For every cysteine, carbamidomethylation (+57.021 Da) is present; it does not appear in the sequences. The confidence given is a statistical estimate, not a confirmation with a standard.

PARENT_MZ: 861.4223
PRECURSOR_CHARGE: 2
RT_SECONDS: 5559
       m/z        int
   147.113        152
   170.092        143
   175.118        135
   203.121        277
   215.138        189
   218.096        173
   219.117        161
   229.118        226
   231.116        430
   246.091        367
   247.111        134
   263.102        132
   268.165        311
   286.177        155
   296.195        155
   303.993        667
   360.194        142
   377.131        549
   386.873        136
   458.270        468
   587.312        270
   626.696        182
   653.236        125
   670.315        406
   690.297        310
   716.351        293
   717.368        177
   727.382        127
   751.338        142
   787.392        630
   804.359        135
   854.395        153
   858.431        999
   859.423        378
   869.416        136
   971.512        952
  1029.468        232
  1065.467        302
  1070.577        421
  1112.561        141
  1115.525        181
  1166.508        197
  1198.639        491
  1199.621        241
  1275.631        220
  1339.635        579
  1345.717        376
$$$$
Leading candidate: NMMFQVLAAEEPSVR
ID confidence: 99%
PTMs: none; Error: +1.4 ppm; Intensity explained: 44%; Bond coverage: 11 of 14; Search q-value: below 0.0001; From protein: Sepiapterin reductase (SPR, Q17QK8); Residues the ladder does not order: N1-M2, P12-V14
Peak labels: 175.118: y1, 218.096: a2, 246.091: b2, 377.131: b3, 458.270: y4, 587.312: y5, 716.351: y6, 787.392: y7, 858.431: y8, 971.512: y9, 1070.577: y10, 1198.639: y11, 1345.717: y12

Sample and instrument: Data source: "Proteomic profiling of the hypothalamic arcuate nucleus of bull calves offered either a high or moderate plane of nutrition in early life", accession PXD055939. Sampled organism(s): Bos taurus. The study asks how a high versus moderate plane of nutrition from 2 to 12 weeks of age affects the proteome of the hypothalamic arcuate nucleus in dairy bull calves, in the context of earlier reproductive development. Arcuate nucleus tissue was collected at 12 weeks of age from calves in both diet groups and analysed by label-free proteomics, alongside miRNA and mRNA sequencing. Conditions of this sample: material: hypothalamic arcuate nucleus. The proteins underwent trypsin digestion. Run on Q Exactive HF, fragmented with HCD.